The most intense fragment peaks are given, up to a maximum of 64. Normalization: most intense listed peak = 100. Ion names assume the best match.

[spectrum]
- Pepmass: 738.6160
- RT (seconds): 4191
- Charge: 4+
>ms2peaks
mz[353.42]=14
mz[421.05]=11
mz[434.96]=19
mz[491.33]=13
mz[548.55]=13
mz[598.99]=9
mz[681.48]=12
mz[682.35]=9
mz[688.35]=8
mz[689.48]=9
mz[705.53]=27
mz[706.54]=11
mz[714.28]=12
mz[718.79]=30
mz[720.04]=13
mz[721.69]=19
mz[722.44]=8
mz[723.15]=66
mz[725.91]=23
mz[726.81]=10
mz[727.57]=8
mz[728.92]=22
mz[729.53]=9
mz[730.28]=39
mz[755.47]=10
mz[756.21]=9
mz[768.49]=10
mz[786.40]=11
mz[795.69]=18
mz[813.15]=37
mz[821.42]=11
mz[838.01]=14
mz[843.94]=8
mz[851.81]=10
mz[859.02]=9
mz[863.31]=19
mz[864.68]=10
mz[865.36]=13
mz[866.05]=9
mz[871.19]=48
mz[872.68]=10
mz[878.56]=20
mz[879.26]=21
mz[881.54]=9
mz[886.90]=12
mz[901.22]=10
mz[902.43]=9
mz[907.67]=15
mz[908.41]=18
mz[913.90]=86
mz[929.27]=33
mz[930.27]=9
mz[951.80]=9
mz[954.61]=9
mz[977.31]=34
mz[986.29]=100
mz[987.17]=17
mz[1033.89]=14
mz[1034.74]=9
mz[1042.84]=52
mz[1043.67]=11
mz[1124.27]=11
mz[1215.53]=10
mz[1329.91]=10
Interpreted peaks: 755.47 (y_12++), 813.15 (y_13++ +D), 878.56 (y_14++ +M), 929.27 (y_15++ +T), 986.29 (y_16++ +N), 1042.84 (y_17++ +L), 1124.27 (y_18++ +Y), 871.19 (y_21+++ +PEH), 913.90 (y_22+++ +K), 705.53 (b_6), 353.42 (b_6++), 434.96 (b_7++ +Y), 491.33 (b_8++ +L), 548.55 (b_9++ +N), 598.99 (b_10++ +T), 851.81 (b_14++), 951.80 (b_16++ +QA), 1329.91 (b_22++), 688.35 (b_6-NH3), 795.69 (b_13++ or y_19+++), 706.54 (b_6 M+1)
Likeliest peptide: NVKPEHYLNTMDFLQAIRETQEKM[+15.9949]
Certainty: very high, 98%
Modifications: oxidation on M24; Elemental formula: C128H203N35O41S2; Bond coverage: 12 of 23; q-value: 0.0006; Precursor neutral mass: 2950.435 Da

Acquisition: Sample origin: Magallana gigas. Experimental condition: material: gill mitochondria. Protease used: trypsin. The technique used to fragment the peptides was CID. Low-resolution MS/MS; allow 0.5 m/z on fragment masses.